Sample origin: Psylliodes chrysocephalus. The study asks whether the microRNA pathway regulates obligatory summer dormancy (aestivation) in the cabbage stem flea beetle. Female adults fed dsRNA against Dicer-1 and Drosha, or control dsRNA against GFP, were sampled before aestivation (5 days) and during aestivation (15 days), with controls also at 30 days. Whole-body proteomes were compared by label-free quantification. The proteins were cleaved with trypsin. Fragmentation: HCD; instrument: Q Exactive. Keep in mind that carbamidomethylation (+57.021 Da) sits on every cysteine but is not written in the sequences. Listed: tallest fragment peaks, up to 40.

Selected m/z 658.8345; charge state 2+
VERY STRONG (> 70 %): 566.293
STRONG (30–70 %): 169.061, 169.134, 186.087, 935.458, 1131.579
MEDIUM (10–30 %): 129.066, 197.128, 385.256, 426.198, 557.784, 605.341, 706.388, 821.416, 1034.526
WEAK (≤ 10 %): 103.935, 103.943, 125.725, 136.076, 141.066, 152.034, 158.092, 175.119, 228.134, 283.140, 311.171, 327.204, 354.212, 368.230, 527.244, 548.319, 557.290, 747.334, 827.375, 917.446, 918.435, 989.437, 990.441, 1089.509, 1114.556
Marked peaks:
- 175.119: y1+ +R
- 385.256: y3+ +PI
- 548.319: y4+ +Y
- 605.341: y5+ +G
- 706.388: y6+ +T
- 821.416: y7+ +D
- 935.458: y8+ +N
- 1034.526: y9+ +V
- 1131.579: y10+ +P
- 566.293: y10++
- 186.087: b2+ +GQ
- 283.140: b3+ +P
- 368.230: y3-NH3+
- 917.446: y8-H2O+
- 918.435: y8-NH3+
- 1114.556: y10-NH3+
- 557.290: y10-H2O++
- 557.784: y10-NH3++
- 169.061: b2-NH3+
- 158.092: a2+
- 169.134: PV-CO internal
- 197.128: PV internal
- 311.171: PVN internal
- 426.198: PVND internal
- 527.244: PVNDT internal
- 136.076: Imm-Y
Best candidate: GQPVNDTGYPIR
Confidence: firm
Modifications: none
Chemical formula: C57H89N17O19
Bonds covered: 9 of 11
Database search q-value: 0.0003
Measured neutral mass: 1315.654 Da
Residues whose order the peaks leave open: G1-Q2, P10-I11